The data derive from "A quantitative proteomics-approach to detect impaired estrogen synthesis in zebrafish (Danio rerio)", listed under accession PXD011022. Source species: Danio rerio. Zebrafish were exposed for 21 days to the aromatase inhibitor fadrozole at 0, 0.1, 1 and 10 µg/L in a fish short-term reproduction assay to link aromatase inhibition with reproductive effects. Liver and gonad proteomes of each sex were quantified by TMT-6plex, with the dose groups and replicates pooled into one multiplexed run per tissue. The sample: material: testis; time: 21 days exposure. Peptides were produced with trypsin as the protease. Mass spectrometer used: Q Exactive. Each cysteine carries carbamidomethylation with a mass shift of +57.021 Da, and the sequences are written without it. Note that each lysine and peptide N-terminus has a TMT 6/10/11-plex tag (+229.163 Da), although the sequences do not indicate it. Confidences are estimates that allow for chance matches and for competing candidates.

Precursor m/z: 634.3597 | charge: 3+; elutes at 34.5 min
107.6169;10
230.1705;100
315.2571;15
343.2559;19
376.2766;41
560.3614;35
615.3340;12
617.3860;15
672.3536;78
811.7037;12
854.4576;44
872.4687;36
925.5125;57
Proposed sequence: EAGAGGLSIAVEGPSK (0.90)
Mass error: -5.2 ppm
Intensity explained: 76%
Bonds covered: 6 of 15
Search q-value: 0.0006
Neutral mass: 1900.057 Da
Residues the ladder does not order: E1-G5, L7-S8, I9-E12, P14-S15
Fragment ions: {"intact tag": 230.1705, "y1": 376.2766, "y3": 560.3614, "b5": 615.3340, "y4": 617.3860, "b6": 672.3536, "b8-H2O": 854.4576, "b8": 872.4687}